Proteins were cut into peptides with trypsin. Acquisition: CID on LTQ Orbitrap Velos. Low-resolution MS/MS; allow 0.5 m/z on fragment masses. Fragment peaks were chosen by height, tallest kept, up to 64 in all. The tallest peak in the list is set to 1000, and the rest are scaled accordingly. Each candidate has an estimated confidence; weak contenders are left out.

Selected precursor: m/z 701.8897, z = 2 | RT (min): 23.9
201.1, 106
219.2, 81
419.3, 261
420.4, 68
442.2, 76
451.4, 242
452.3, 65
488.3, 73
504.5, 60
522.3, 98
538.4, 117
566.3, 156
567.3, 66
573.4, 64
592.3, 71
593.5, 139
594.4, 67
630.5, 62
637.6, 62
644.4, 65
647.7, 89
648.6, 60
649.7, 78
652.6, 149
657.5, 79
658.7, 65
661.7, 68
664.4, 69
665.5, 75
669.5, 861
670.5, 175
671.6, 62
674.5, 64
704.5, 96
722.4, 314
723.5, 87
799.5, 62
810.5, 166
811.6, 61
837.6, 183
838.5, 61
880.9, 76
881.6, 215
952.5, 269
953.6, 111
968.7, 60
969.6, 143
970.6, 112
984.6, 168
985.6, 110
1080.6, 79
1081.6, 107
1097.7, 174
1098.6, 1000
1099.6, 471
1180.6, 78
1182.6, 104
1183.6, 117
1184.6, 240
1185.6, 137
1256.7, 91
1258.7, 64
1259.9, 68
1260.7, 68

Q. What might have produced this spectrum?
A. (+304.21)-NFDEAAK(+304.21)
Probability: 0.99

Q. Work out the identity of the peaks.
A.
722.4: y_4
952.5: b_6
419.3: b_1
451.4: y_1
881.6: b_5
837.6: y_5
984.6: y_6
810.5: b_4
566.3: b_2
593.5: y_3
538.4: a_2
953.6: b_6+i
985.6: y_6+i
522.3: y_2
704.5: y_4-H2O
723.5: y_4+i
664.4: b_3-NH3
420.4: b_1+i
594.4: y_3+i
567.3: b_2+i
452.3: y_1+i
838.5: y_5+i
811.6: b_4+i
504.5: y_2-H2O

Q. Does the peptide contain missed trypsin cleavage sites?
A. Count: 0.

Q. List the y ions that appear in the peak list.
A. y1, y2, y3, y4, y5 and y6.